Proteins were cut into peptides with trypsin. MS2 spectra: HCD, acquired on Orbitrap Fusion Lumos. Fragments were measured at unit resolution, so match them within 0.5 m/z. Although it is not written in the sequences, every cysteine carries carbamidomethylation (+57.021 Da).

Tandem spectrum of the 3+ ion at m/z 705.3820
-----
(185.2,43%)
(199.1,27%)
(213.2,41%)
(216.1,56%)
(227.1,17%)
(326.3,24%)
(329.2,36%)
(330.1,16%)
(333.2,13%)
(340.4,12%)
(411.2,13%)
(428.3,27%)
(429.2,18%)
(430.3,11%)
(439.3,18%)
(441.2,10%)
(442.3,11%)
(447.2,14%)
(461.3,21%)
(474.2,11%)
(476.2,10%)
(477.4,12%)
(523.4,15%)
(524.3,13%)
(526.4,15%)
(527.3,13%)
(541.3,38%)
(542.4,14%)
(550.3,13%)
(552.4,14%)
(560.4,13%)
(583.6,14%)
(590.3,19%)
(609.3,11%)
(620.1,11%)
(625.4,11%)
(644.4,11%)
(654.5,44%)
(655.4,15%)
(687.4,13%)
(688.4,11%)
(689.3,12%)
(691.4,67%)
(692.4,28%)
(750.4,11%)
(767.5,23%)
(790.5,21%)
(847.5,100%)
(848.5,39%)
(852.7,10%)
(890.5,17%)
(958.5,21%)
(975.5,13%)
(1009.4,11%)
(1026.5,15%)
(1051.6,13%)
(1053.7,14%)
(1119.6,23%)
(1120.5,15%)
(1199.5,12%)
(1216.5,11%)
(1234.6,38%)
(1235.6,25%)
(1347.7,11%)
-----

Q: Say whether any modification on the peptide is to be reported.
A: Modifications to report: none.

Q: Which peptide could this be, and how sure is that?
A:
1. SQIVLILIDGSQGVTEQDAK - confident, 99%

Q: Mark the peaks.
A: 199.1: b2-NH3, 216.1: b2, 329.2: b3, 333.2: y3, 411.2: b4-NH3, 428.3: b4, 461.3: y4, 541.3: b5, 542.4: b5 isotope, 560.4: y11^2+, 590.3: y5, 625.4: b12-H2O^2+, 654.5: b6, 655.4: b6 isotope, 691.4: y6, 692.4: y6 isotope, 767.5: b7, 790.5: y7, 847.5: y8, 848.5: y8 isotope, 852.7: a8, 958.5: y9-NH3, 975.5: y9, 1119.6: y11, 1120.5: y11 isotope, 1234.6: y12, 1235.6: y12 isotope, 1347.7: y13

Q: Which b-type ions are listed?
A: b2, b3, b4, b5, b6 and b7.